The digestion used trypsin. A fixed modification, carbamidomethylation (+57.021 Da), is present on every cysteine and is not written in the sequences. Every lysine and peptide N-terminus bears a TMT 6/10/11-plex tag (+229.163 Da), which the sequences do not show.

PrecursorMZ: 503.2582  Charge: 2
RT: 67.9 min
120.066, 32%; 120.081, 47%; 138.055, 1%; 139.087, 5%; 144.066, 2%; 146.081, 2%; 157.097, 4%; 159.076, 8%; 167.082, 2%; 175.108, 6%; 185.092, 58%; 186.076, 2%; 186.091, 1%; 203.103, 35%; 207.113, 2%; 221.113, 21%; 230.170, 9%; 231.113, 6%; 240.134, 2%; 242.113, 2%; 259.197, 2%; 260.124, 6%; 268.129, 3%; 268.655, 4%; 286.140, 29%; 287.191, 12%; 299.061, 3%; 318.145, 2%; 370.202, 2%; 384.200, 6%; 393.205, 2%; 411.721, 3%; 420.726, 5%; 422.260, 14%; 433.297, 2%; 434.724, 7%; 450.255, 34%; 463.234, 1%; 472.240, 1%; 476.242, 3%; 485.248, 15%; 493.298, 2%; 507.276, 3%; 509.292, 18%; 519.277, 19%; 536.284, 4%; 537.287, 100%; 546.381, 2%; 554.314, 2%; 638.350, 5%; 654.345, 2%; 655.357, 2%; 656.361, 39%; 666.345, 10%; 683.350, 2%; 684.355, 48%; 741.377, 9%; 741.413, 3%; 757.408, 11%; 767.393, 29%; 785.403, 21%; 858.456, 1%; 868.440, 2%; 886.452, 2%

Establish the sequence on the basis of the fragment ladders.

Taking the precursor at m/z 503.2582 with its charge of 2+, we get a neutral mass of 1004.502 Da.

b-ion series, N-terminus onward, starting at 1.007 (a proton):
b1 287.191: +286.184 = G with the terminal +229.16
b2 450.255: +163.064 = Y
b3 537.287: +87.032 = S
b4 684.355: +147.068 = F
b5 785.403: +101.048 = T
b6 886.452: +101.049 = T
From the final b ion to the full peptide (MH+, water subtracted): 101.05 = T

Result: GYSFTTT, 1004.502 Da (calculated).

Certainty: almost certain, 99%
Peak identities:
120.066 y1
221.113 y2
287.191 b1
450.255 b2
537.287 b3
684.355 b4
785.403 b5
886.452 b6
203.103 y2-H2O
519.277 b3-H2O
666.345 b4-H2O
767.393 b5-H2O
868.440 b6-H2O
259.197 a1
422.260 a2
509.292 a3
656.361 a4
757.408 a5
858.456 a6
120.081 imm(F)
230.170 whole tag